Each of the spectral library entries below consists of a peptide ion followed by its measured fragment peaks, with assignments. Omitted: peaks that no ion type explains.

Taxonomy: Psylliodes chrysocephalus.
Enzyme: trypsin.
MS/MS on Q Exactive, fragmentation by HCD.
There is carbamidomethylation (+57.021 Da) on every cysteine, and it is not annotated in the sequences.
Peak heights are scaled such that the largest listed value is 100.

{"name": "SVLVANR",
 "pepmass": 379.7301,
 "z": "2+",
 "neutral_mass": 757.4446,
 "m_z": [60.045, 72.081, 86.097, 158.093, 159.113, 171.113, 175.119, 185.165, 187.107, 213.159, 272.135, 286.679, 289.161, 300.191, 343.171, 360.198, 459.266, 572.351],
 "height": [2, 14, 41, 1, 100, 2, 7, 20, 40, 8, 1, 1, 2, 6, 1, 29, 25, 38],
 "label": ["a1+", "Imm-V", "Imm-L/I", "y1-NH3+", "a2+", "int(VA)", "y1+", "int(VL-CO)", "b2+", "int(VL)", "y2-NH3+", "y5++", "y2+", "b3+", "y3-NH3+", "y3+", "y4+", "y5+"]}
ID confidence: 99%